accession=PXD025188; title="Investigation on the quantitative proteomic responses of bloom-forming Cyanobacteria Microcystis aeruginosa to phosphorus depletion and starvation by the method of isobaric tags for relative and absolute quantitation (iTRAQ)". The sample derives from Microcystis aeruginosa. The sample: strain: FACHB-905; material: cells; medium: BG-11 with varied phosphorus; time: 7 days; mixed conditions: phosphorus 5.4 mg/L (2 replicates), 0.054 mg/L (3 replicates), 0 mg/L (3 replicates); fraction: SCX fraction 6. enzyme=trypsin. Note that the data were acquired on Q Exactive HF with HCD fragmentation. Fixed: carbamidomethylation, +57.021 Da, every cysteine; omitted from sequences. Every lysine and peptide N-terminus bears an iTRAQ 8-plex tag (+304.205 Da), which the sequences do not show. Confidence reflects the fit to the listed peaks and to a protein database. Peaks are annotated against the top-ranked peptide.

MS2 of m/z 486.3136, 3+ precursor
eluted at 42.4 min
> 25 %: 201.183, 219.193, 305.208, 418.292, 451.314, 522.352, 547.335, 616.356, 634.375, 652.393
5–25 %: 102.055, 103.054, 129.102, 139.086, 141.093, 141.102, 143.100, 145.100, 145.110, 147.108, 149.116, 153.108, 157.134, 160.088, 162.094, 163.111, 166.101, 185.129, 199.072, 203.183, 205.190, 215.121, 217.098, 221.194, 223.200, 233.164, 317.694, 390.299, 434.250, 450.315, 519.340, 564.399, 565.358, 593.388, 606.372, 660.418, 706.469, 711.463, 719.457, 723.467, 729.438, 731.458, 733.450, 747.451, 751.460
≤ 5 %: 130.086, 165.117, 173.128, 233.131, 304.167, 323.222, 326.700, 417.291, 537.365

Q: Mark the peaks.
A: 305.208 tag ion, 390.299 a1, 418.292 b1, 451.314 y1, 522.352 y2, 537.365 a2, 565.358 b2, 593.388 y3, 634.375 b3-H2O, 652.393 b3, 706.469 y4, 723.467 a4, 733.450 b4-H2O, 751.460 b4

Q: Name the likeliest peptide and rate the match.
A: IFSVLAAK [high]

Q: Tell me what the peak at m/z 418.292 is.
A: Peak at m/z 418.292, assigned b1: the first residue (I), charge 1+.

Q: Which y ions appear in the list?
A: y1, y2, y3 and y4.

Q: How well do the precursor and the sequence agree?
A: Compared with the calculated m/z (486.3164), the error amounts to -5.8 ppm.